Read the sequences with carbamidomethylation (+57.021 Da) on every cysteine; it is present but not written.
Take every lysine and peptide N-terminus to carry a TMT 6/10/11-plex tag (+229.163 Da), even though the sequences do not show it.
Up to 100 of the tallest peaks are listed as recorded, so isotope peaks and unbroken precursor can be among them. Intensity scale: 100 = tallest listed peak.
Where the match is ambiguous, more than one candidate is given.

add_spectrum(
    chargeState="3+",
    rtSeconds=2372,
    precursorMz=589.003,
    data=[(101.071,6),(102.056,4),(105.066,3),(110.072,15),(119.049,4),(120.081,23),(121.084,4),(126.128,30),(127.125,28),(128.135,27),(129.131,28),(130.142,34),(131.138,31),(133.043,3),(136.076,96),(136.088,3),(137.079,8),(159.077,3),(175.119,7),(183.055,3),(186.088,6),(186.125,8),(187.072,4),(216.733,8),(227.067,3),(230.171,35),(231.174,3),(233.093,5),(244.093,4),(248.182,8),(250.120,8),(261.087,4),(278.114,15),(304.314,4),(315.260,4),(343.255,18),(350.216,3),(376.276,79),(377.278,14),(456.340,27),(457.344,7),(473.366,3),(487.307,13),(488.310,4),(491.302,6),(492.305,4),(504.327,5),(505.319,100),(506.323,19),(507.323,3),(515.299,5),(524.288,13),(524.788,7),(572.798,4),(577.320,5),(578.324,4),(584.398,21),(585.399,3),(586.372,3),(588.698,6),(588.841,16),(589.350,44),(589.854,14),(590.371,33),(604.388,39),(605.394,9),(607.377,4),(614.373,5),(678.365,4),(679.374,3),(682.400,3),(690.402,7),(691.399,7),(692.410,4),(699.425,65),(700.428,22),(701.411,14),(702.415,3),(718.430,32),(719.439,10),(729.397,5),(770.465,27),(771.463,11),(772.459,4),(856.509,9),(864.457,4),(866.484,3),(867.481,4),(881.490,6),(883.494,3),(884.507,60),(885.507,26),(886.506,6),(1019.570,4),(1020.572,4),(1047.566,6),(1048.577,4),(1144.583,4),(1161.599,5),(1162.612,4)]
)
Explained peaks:
  376.276 y1 +K
  505.319 y2 +E
  604.388 y3 +V
  718.430 y4 +N
  881.490 y5 +Y
  343.255 b1 +L
  456.340 b2 +L
  584.398 b3 +Q
  699.425 b4 +D
  770.465 b5 +A
  884.507 b6 +N
  1047.566 b7 +Y
  487.307 y2-H2O
  586.372 y3-H2O
  701.411 y4-NH3
  682.400 b4-NH3
  867.481 b6-NH3
  1144.583 b8-NH3
  315.260 a1
  856.509 a6
  1019.570 a7
  159.077 internal DA-CO
  186.088 internal AN
  187.072 internal DA
  244.093 internal QD
  250.120 internal NY-CO
  278.114 internal NY
  101.071 immonium Q
  102.056 immonium E
  136.076 immonium Y
  230.171 whole tag
  126.128 reporter
  127.125 reporter
  128.135 reporter
  129.131 reporter
  130.142 reporter
  131.138 reporter
  137.079 immonium Y+i
  231.174 whole tag+i
  377.278 y1+i
  457.344 b2+i
  488.310 y2-H2O+i
  506.323 y2+i
  507.323 y2+2i
  585.399 b3+i
  605.394 y3+i
  700.428 b4+i
  702.415 y4-NH3+i
  719.439 y4+i
  771.463 b5+i
  772.459 b5+2i
  885.507 b6+i
  886.506 b6+2i
  1020.572 a7+i
  1048.577 b7+i
Interpretation: LLQDANYNVEK
Confidence: 99%
Matched intensity: 76%; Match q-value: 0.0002; Protein: ATP-dependent clpX-like chaperone, mitochondrial (Clpx, Q5U2U0); Residues: 339-349; Order not fixed by the main ion series: none

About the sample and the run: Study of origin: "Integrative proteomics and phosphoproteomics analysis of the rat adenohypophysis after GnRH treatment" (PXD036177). Taxonomy: Rattus norvegicus. Conditions of this sample: material: adenohypophysis; multiplexed conditions: negative control and GnRH (gonadorelin) treated. Peptides were produced with trypsin as the protease. The peptide ions were fragmented by HCD; the mass spectrometer was Q Exactive HF.